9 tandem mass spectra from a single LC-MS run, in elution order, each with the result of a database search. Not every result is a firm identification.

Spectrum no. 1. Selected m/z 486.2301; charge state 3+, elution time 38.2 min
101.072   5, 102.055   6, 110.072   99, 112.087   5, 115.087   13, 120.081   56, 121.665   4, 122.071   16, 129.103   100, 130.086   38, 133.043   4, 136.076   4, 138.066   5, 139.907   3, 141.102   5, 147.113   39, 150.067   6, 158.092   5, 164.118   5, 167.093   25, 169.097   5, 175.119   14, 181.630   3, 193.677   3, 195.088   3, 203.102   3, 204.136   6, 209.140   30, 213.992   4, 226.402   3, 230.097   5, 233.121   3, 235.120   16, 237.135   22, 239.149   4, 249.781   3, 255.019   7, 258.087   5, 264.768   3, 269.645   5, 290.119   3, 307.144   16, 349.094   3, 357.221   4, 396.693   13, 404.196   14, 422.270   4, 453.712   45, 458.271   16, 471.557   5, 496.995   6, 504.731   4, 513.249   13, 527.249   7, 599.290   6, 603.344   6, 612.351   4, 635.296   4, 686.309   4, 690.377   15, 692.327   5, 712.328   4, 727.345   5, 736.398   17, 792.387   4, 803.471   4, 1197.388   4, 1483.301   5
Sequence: H(+57.02)NRTPENFPC(+57.02)K
Confidence in the match: 65%
Alternative assignments: (+57.02)-HNRTPENFPC(+57.02)K (15%)
The peaks do not settle the modification site.
Fragment matches (first sequence):
  147.113 y1
  307.144 y2
  404.196 y3
  233.121 b3++
  792.387 b6
  396.693 b6++
  453.712 b7++
  527.249 b8++
  129.103 y1-H2O
  130.086 y1-NH3
  290.119 y2-NH3
  167.093 a1
  102.055 imm E
  110.072 imm H
  112.087 imm R-NH3
  120.081 imm F
  133.043 imm C(cam)

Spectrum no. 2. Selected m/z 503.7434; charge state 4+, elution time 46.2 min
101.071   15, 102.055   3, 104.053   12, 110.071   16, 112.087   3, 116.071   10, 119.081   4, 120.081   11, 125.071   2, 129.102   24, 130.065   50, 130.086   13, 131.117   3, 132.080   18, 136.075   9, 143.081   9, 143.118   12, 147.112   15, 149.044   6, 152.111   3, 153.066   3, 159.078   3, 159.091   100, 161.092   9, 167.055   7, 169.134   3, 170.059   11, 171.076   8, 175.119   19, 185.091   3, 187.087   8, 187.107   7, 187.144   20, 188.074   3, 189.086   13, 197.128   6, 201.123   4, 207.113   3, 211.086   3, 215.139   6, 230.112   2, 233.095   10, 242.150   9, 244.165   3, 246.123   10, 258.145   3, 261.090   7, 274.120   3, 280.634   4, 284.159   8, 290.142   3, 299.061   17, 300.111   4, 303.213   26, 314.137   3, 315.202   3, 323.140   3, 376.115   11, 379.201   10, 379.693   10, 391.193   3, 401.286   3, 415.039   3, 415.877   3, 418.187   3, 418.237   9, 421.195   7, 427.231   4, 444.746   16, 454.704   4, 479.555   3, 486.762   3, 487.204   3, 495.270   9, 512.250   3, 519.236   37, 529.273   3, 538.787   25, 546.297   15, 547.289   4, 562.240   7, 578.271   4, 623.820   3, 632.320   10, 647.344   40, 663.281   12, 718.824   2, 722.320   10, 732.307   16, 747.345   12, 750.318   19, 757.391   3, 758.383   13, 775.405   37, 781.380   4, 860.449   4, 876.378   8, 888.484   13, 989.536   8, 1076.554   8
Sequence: TC(+57.02)RSTGSWSTLKT(+27.99)QDQK
Confidence in the match: 80%
Alternative assignments: none close
Fragment matches:
  147.112 y1
  775.405 y6
  888.484 y7
  444.746 y7++
  989.536 y8
  495.270 y8++
  1076.554 y9
  538.787 y9++
  418.187 b3
  663.281 b6
  750.318 b7
  129.102 y1-H2O
  130.086 y1-NH3
  258.145 y2-NH3
  187.087 y3-NH3++
  757.391 y6-H2O
  758.383 y6-NH3
  379.201 y6-H2O++
  379.693 y6-NH3++
  486.762 y8-NH3++
  487.204 b4-H2O
  323.140 b6-H2O++
  732.307 b7-H2O
  101.071 imm Q
  112.087 imm R-NH3
  159.091 imm W

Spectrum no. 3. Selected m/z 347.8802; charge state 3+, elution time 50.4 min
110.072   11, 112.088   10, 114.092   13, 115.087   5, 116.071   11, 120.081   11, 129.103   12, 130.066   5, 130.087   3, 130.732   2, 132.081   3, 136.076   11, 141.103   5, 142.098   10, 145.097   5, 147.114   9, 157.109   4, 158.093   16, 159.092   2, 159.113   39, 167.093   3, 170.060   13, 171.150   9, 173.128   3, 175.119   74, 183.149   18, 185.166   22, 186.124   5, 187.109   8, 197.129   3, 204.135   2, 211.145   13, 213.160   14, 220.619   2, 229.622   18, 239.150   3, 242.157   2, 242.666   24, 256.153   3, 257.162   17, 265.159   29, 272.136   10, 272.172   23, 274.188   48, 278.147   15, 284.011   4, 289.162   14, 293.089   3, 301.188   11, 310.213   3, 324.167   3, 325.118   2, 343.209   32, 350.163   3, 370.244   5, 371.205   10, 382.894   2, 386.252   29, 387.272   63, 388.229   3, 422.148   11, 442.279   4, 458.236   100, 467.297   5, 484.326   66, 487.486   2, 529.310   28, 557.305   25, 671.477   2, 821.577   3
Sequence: LRITDLGPR picked at isotope +1
Confidence in the match: 50%
Alternative assignments: PVSRDVIVR picked at isotope +1 (15%)
The evidence is split between these peptides.
Fragment matches (first sequence):
  175.119 y1
  272.172 y2
  442.279 y4
  557.305 y5
  484.326 b4
  242.666 b4++
  157.109 y1-H2O
  158.093 y1-NH3
  467.297 b4-NH3
  112.088 imm R-NH3

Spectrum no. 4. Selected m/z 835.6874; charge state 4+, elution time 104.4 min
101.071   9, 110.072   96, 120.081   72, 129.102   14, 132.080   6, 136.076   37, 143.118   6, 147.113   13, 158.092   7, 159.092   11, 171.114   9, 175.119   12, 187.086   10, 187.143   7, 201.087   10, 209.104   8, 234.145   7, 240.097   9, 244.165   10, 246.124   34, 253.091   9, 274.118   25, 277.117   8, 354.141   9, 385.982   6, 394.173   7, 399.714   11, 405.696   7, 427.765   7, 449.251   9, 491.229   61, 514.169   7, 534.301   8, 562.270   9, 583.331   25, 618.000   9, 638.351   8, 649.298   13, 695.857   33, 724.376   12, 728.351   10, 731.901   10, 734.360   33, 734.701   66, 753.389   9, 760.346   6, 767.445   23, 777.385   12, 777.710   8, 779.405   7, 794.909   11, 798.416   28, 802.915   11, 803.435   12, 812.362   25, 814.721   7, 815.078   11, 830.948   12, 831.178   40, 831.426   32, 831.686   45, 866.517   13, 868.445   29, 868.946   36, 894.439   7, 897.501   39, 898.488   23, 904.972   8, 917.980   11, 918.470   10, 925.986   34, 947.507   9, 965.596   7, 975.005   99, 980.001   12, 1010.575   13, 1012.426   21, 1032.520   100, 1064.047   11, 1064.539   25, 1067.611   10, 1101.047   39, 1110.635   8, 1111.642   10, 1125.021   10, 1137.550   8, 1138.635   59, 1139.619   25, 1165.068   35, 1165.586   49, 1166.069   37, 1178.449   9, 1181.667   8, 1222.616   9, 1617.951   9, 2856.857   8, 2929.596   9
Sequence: GGNRITQAVLGAHDGGVFGLC(+57.02)ALRDGTLVSGGGR picked at isotope +1
Confidence in the match: 90%
Alternative assignments: none close
Modifications: carbamidomethylation on C21
Backbone bonds with an ion: 14 of 33
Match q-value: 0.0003
Fragment matches:
  175.119 y1
  803.435 y9
  918.470 y10
  794.909 y16++
  868.445 y17++
  917.980 y18++
  975.005 y20++
  1032.520 y21++
  1101.047 y22++
  734.360 y22+++
  1165.068 y24++
  798.416 b8
  399.714 b8++
  897.501 b9
  449.251 b9++
  1010.575 b10
  1067.611 b11
  534.301 b11++
  1138.635 b12
  638.351 b13++
  695.857 b14++
  724.376 b15++
  158.092 y1-NH3
  1110.635 a12
  831.178 prec-NH3++++
  143.118 internal AV-CO
  171.114 internal AV
  209.104 internal AH
  253.091 internal HD
  101.071 imm Q
  110.072 imm H
  120.081 imm F
  734.701 y22+++ isotope
  831.426 prec-NH3++++ isotope
  868.946 y17++ isotope
  1111.642 a12 isotope

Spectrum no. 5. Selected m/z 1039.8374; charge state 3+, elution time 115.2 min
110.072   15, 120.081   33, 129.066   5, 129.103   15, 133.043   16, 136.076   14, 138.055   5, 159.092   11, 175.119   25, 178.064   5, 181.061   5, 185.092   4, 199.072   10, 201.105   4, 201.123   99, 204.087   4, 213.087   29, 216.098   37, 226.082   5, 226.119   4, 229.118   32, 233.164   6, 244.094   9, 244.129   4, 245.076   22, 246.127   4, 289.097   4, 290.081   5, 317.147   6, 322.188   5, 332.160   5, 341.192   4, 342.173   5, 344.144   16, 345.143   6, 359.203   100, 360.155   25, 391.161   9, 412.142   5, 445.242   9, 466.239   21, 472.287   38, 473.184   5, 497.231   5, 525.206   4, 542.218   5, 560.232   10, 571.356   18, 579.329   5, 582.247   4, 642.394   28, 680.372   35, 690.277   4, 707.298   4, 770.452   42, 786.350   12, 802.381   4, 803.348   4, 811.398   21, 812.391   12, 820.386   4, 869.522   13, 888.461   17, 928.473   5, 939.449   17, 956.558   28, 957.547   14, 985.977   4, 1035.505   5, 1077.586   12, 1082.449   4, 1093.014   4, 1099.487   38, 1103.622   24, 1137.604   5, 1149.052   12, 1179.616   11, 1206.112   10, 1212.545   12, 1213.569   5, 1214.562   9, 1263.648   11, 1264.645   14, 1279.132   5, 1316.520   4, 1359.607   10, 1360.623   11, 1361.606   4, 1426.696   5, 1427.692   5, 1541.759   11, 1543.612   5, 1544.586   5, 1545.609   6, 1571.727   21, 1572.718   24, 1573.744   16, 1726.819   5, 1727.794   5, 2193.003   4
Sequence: TNTNEFLIDVDKGEN(+0.98)YC(+57.02)FSVQAVIPSR
Confidence in the match: 90%
Alternative assignments: none close
Modifications: deamidation on N15 and carbamidomethylation on C17
Backbone bonds with an ion: 21 of 26
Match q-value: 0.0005
Fragment matches:
  175.119 y1
  359.203 y3
  472.287 y4
  571.356 y5
  642.394 y6
  770.452 y7
  869.522 y8
  956.558 y9
  1103.622 y10
  1263.648 y11
  1426.696 y12
  1541.759 y13
  1727.794 y15
  985.977 y17++
  1035.505 y18++
  1093.014 y19++
  1206.112 y21++
  216.098 b2
  317.147 b3
  560.232 b5
  707.298 b6
  820.386 b7
  341.192 y3-H2O
  342.173 y3-NH3
  199.072 b2-NH3
  542.218 b5-H2O
  690.277 b6-NH3
  802.381 b7-H2O
  803.348 b7-NH3
  345.143 internal TNE
  391.161 internal NEF
  120.081 imm F
  133.043 imm C(cam)
  136.076 imm Y
  1264.645 y11 isotope
  1427.692 y12 isotope

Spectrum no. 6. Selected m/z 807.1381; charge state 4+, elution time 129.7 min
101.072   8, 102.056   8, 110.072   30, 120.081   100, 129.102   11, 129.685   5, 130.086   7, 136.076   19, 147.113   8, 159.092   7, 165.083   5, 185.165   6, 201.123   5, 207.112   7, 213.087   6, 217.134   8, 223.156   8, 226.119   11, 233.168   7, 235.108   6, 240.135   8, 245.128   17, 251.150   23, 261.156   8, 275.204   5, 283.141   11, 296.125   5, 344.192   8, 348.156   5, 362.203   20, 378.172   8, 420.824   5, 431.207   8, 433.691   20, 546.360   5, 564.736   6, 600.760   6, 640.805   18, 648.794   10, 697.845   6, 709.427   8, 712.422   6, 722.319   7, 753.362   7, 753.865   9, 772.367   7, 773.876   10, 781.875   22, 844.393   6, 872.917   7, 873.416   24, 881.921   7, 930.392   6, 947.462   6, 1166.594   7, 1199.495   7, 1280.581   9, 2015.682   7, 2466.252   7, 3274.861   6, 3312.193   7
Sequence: HLQM(+15.99)DIHIFEPQGISFLETESTFM(+15.99)TNK
Confidence in the match: 35%
Alternative assignments: none close
Fragment matches:
  147.113 y1
  261.156 y2
  362.203 y3
  844.393 y7
  251.150 b2
  640.805 b10++
  753.362 b12++
  781.875 b13++
  129.102 y1-H2O
  130.086 y1-NH3
  344.192 y3-H2O
  872.917 b15-H2O++
  223.156 a2
  201.123 internal IS
  207.112 internal SF-CO
  226.119 internal PQ
  235.108 internal SF
  283.141 internal PQG
  101.072 imm Q
  102.056 imm E
  110.072 imm H
  120.081 imm F
  753.865 b12++ isotope

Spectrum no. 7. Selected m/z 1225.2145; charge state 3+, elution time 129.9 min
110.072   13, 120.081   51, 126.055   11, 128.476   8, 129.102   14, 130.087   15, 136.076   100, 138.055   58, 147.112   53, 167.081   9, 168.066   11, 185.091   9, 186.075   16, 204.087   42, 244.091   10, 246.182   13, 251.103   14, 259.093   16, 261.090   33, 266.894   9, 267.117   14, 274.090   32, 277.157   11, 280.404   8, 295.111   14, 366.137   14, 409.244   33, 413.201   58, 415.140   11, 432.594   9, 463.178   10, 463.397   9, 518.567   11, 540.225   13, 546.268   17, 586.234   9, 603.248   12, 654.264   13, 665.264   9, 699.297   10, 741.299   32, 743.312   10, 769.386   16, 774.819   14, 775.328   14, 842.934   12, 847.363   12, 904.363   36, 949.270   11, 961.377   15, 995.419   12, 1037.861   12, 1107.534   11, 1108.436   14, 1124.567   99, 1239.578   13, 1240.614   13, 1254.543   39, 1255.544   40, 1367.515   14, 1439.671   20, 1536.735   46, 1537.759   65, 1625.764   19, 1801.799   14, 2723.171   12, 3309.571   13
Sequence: HC(+57.02)ELNSYGFEELSYMEFPSLDPNNNYIYVK picked at isotope +1
Confidence in the match: 90%
Alternative assignments: none close
Modifications: carbamidomethylation on C2
Backbone bonds with an ion: 12 of 29
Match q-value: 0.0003
Fragment matches:
  147.112 y1
  246.182 y2
  409.244 y3
  1124.567 y9
  1239.578 y10
  540.225 b4
  654.264 b5
  741.299 b6
  904.363 b7
  961.377 b8
  1108.436 b9
  995.419 b16++
  129.102 y1-H2O
  130.087 y1-NH3
  1107.534 y9-NH3
  774.819 b13-H2O++
  775.328 b13-NH3++
  413.201 internal PSLD
  463.178 internal GFEE
  603.248 internal PNNNY
  110.072 imm H
  120.081 imm F
  136.076 imm Y

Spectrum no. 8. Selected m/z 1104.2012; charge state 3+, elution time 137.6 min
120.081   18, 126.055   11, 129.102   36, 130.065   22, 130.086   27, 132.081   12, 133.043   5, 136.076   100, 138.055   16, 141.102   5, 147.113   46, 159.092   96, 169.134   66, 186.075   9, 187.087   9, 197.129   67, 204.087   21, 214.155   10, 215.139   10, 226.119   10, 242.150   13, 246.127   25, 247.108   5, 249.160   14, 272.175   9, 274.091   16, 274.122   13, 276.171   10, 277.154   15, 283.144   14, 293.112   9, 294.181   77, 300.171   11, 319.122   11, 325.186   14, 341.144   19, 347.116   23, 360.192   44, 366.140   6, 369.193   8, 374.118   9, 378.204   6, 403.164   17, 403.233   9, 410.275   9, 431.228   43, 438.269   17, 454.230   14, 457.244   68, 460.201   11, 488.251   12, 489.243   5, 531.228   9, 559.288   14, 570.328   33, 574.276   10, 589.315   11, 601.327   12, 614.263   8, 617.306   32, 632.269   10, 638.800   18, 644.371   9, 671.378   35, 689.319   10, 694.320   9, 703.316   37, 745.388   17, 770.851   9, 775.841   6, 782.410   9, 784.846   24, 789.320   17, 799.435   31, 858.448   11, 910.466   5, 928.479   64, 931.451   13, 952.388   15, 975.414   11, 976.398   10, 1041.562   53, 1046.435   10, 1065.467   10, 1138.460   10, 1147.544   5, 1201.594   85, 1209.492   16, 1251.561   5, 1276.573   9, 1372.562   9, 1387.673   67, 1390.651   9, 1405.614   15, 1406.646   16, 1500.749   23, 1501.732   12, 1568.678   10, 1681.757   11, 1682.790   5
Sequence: AGIPVYAWKGETDEEYLWC(+57.02)IEQTLYFK picked at isotope +1
Confidence in the match: 99%
Alternative assignments: none close
Modifications: carbamidomethylation on C19
Backbone bonds with an ion: 15 of 26
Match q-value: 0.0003
Fragment matches:
  147.113 y1
  294.181 y2
  457.244 y3
  570.328 y4
  671.378 y5
  799.435 y6
  928.479 y7
  1041.562 y8
  1201.594 y9
  1387.673 y10
  1500.749 y11
  242.150 b3
  438.269 b5
  601.327 b6
  858.448 b8
  129.102 y1-H2O
  130.086 y1-NH3
  276.171 y2-H2O
  277.154 y2-NH3
  782.410 y6-NH3
  910.466 y7-H2O
  214.155 a3
  410.275 a5
  169.134 internal PV-CO
  197.129 internal PV
  215.139 internal TL
  246.127 internal C(+57.02)I-CO
  272.175 internal LW-CO
  274.122 internal C(+57.02)I
  293.112 internal EY
  300.171 internal LW
  319.122 internal WC(+57.02)-CO
  347.116 internal WC(+57.02)
  360.192 internal PVY
  374.118 internal DEE
  378.204 internal TLY
  403.164 internal C(+57.02)IE
  431.228 internal PVYA
  460.201 internal LWC(+57.02)
  617.306 internal PVYAW
  120.081 imm F
  133.043 imm C(cam)
  136.076 imm Y
  159.092 imm W

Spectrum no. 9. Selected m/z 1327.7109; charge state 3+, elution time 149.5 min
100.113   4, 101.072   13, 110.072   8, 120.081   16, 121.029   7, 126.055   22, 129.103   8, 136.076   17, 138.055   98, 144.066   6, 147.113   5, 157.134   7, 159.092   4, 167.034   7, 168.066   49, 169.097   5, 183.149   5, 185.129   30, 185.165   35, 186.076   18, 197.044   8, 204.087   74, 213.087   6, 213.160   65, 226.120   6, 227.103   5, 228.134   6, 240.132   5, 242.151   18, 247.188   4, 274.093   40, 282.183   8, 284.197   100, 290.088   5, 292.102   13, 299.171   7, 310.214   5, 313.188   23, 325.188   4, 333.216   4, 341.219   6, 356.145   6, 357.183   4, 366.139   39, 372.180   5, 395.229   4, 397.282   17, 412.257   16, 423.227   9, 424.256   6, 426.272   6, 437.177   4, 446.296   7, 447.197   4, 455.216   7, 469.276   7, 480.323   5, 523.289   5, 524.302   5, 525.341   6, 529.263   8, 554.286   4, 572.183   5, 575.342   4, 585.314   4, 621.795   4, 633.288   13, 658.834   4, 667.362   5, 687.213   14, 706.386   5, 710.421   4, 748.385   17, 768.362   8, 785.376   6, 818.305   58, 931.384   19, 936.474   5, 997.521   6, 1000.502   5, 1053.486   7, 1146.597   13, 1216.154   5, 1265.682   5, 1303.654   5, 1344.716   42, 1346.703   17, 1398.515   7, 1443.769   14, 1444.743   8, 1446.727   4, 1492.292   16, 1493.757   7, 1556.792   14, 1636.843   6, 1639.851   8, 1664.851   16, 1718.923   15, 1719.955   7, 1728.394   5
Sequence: VIALQAGGSAEPEEVVLEELQVFKVPTPITEMEISVK picked at isotope +1
Confidence in the match: 85%
Alternative assignments: none close
Modifications: none
Backbone bonds with an ion: 17 of 36
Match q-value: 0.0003
Fragment matches:
  147.113 y1
  333.216 y3
  446.296 y4
  575.342 y5
  706.386 y6
  936.474 y8
  1146.597 y10
  1344.716 y12
  1443.769 y13
  1718.923 y15
  1492.292 y26++
  1556.792 y27++
  1728.394 y32++
  213.160 b2
  284.197 b3
  397.282 b4
  525.341 b5
  710.421 b8
  997.521 b11
  129.103 y1-H2O
  185.165 a2
  313.188 internal ALQ
  341.219 internal LQV
  356.145 internal EPE
  395.229 internal VPTP
  426.272 internal IALQ
  455.216 internal PEEV
  554.286 internal PEEVV
  667.362 internal PEEVVL
  101.072 imm Q
  120.081 imm F

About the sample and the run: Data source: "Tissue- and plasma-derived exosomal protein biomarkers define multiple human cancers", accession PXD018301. The study's record names Homo sapiens and Mus musculus. The sample: material: exosomes from cell culture supernatant; extract: sequential ultracentrifugation, tryptic digest. Proteins were cut into peptides with trypsin. MS/MS fragmentation: HCD.